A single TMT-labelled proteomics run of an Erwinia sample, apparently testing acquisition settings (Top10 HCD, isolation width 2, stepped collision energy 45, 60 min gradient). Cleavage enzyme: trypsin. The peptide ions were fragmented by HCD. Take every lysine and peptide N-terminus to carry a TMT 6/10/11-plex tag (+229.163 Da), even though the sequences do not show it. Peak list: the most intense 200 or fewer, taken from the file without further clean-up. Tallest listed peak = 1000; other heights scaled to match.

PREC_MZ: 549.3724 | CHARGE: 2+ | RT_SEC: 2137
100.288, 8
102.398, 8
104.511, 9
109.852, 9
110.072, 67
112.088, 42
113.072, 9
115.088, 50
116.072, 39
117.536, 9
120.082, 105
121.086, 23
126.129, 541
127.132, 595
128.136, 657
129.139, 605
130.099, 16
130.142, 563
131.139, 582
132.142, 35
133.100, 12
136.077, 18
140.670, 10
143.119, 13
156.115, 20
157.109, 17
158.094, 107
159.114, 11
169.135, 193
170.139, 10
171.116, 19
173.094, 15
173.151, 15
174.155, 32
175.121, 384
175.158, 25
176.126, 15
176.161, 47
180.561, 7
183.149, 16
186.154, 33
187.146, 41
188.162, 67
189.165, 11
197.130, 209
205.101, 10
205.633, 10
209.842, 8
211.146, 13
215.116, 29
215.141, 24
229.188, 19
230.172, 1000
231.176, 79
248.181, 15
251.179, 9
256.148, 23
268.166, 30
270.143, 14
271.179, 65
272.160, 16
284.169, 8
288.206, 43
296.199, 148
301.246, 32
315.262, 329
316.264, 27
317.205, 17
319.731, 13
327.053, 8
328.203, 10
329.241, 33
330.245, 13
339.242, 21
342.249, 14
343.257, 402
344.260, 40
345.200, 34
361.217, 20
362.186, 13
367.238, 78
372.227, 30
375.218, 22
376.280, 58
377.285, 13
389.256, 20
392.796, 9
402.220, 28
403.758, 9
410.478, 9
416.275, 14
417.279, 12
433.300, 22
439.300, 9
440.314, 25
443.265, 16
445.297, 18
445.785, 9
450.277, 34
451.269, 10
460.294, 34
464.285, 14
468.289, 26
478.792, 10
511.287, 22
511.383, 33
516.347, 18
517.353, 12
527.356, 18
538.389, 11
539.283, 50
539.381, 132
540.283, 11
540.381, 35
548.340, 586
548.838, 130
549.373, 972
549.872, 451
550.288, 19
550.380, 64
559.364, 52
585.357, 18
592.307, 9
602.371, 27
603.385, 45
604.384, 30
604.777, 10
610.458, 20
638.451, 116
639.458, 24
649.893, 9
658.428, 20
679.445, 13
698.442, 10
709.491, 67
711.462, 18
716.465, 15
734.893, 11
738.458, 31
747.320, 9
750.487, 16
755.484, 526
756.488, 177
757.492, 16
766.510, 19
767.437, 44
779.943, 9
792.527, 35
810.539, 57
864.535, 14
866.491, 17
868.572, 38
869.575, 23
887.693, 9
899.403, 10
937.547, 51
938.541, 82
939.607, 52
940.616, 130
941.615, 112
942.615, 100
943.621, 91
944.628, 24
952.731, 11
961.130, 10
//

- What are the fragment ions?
  175.121 y1 +R; 288.206 y2 +L; 389.256 y3 +T; 460.294 y4 +A; 559.364 y5 +V; 658.428 y6 +V; 755.484 y7 +P; 343.257 b1 +L; 440.314 b2 +P; 539.381 b3 +V; 638.451 b4 +V; 709.491 b5 +A; 810.539 b6 +T; 157.109 y1-H2O; 158.094 y1-NH3; 271.179 y2-NH3; 372.227 y3-NH3; 443.265 y4-NH3; 738.458 y7-NH3; 792.527 b6-H2O; 315.262 a1; 511.383 a3; 610.458 a4; 549.373 p²⁺; 143.119 int. VA-CO; 169.135 int. PV-CO; 171.116 int. VA; 173.094 int. AT; 187.146 int. TL-CO; 197.130 int. PV; 215.141 int. TL; 296.199 int. PVV; 367.238 int. PVVA; 468.289 int. PVVAT; 112.088 Imm-R-NH3; 230.172 intact tag; 126.129 reporter; 127.132 reporter; 128.136 reporter; 129.139 reporter; 130.142 reporter; 131.139 reporter; 132.142 reporter isotope; 170.139 int. PV-CO isotope; 176.126 y1 isotope; 231.176 intact tag isotope; 316.264 a1 isotope; 344.260 b1 isotope; 540.381 b3 isotope; 549.872 p²⁺ isotope; 639.458 b4 isotope; 756.488 y7 isotope; 757.492 y7 2nd isotope

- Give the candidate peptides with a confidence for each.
  1. LPVVATLR - very high

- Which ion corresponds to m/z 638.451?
  mz=638.451; ion=b4; description=the first 4 residues (LPVV), charge 1+

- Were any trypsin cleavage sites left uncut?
  No missed sites.

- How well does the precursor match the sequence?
  Compared with the calculated m/z (549.3658), the error amounts to +11.9 ppm.